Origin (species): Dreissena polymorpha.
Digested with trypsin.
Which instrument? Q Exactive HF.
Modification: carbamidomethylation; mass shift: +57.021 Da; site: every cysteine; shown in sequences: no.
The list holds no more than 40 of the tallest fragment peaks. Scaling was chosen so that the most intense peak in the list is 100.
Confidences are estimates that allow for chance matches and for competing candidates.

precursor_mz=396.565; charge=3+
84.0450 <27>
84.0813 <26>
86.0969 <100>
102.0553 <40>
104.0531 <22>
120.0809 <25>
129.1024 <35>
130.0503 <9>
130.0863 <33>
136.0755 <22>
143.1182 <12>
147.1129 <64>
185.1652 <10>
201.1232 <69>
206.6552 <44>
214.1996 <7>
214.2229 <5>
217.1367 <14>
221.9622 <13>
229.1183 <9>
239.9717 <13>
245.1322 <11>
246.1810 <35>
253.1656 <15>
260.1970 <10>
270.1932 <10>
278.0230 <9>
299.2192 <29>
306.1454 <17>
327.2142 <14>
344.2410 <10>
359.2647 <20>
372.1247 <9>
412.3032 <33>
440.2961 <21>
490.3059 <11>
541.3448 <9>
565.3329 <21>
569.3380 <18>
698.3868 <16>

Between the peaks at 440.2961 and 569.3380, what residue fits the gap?
The separation is 129.0419, consistent with glutamate (E) at residue mass 129.0426.

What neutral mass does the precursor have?
The expression (m/z − 1.00728) × 3 evaluates to 1186.673 Da.

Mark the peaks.
147.1129 → y1 +K
246.1810 → y2 +V
359.2647 → y3 +L
490.3059 → y4 +M
270.1932 → b2 +LR
327.2142 → b3 +G
440.2961 → b4 +I
569.3380 → b5 +E
698.3868 → b6 +E
129.1024 → y1-H2O
130.0863 → y1-NH3
253.1656 → b2-NH3
299.2192 → a3
412.3032 → a4
541.3448 → a5
217.1367 → int ML-CO
245.1322 → int ML
84.0450 → E-H2O immonium
84.0813 → K-NH3 immonium
86.0969 → L/I immonium
102.0553 → E immonium
104.0531 → M immonium

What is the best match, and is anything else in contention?
LRGIEEMLVK (prob. 99%)

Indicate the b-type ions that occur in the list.
b2, b3, b4, b5 and b6.